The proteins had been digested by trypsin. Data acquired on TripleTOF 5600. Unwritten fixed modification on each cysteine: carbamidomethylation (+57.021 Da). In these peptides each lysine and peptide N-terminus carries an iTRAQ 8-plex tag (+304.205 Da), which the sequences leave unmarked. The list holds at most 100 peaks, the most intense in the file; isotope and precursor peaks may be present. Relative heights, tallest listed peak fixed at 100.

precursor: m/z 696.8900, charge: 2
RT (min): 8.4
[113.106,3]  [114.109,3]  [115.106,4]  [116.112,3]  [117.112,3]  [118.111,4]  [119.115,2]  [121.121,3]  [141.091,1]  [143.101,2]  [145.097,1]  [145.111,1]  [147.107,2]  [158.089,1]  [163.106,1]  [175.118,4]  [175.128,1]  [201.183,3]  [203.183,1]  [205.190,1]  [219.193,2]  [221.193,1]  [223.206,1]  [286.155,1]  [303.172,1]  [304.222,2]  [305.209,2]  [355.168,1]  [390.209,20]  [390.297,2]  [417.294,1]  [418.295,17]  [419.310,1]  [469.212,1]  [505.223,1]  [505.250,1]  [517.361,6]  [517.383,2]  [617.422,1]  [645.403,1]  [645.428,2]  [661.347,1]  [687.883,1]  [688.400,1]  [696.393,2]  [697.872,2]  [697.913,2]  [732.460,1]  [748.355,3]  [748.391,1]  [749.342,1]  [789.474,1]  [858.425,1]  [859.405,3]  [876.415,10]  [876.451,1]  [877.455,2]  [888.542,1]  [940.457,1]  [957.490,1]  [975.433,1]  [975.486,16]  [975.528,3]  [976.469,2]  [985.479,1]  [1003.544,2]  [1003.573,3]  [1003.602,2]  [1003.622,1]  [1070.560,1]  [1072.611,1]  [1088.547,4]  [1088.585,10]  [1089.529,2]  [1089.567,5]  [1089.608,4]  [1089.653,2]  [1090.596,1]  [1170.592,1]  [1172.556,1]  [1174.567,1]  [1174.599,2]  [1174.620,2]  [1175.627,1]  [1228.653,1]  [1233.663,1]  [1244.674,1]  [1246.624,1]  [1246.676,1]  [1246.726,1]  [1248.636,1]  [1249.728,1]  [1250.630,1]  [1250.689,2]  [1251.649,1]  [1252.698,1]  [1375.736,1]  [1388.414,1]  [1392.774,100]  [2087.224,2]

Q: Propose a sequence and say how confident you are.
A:
1. LVQSGVDSGAR	99%

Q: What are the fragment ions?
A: {"175.118": "y1", "303.172": "y3", "390.209": "y4", "748.355": "y8", "876.415": "y9", "975.486": "y10", "418.295": "b1", "517.361": "b2", "645.428": "b3", "732.460": "b4", "789.474": "b5", "888.542": "b6", "1003.573": "b7", "1090.596": "b8", "158.089": "y1-NH3", "286.155": "y3-NH3", "390.297": "a1", "617.422": "a3", "687.883": "precursor-H2O^2", "1392.774": "precursor", "113.106": "reporter ion", "114.109": "reporter ion", "115.106": "reporter ion", "116.112": "reporter ion", "117.112": "reporter ion", "118.111": "reporter ion", "119.115": "reporter ion", "121.121": "reporter ion"}

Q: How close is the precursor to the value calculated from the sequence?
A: From the calculated m/z, 696.8910, an error of -1.5 ppm follows.

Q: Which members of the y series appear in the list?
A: y1, y3, y4, y8, y9 and y10.

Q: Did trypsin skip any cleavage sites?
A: It has none.

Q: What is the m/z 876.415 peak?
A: The signal at m/z 876.415 corresponds to y9, namely the last 9 residues (QSGVDSGAR), charge 1+.